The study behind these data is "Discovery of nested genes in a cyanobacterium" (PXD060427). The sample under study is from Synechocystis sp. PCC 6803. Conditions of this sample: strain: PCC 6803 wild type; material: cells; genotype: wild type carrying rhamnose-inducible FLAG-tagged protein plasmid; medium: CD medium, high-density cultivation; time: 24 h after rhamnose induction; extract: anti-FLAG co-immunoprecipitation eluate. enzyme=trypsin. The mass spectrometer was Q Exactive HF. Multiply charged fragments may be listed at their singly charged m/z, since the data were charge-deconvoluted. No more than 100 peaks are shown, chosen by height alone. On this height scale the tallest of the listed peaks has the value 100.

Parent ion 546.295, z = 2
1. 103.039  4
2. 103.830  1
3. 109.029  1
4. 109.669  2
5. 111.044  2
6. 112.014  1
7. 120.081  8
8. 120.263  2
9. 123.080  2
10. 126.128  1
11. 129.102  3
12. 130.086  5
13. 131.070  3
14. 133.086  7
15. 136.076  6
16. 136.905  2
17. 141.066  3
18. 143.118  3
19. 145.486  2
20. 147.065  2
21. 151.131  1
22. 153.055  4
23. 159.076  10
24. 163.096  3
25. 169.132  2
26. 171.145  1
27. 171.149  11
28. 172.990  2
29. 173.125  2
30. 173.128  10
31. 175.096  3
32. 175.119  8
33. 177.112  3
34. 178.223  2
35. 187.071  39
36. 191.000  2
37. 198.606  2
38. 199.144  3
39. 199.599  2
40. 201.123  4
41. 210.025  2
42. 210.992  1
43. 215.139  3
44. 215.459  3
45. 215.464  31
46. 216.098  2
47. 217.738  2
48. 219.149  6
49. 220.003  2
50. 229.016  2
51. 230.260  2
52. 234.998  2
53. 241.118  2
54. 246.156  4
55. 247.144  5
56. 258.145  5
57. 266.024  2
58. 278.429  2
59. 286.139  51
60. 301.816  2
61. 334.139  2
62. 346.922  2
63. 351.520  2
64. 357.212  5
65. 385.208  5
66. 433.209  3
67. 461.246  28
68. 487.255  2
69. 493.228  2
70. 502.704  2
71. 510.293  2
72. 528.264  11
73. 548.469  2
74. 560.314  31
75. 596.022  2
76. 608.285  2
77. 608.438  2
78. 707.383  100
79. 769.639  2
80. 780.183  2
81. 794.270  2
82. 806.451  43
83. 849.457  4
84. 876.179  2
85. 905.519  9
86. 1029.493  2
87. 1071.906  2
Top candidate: GEVVFVSQAR - 0.99
Elemental formula: C48H78N14O15 | Theoretical neutral mass: 1090.5771 Da | Protein match: Slr1122 protein (slr1122, P72645) | Observed mass: 1090.575 Da | Residues the ladder does not order: G1-E2, S7-Q8
Peak identities: 175.119: y1 +R | 246.156: y2 +A | 461.246: y4 +SQ | 560.314: y5 +V | 707.383: y6 +F | 806.451: y7 +V | 905.519: y8 +V | 187.071: b2 +GE | 286.139: b3 +V | 385.208: b4 +V | 159.076: a2 | 258.145: a3 | 357.212: a4 | 171.149: internal VV-CO | 199.144: internal VV | 216.098: internal SQ | 219.149: internal VF-CO | 247.144: internal VF | 120.081: imm. F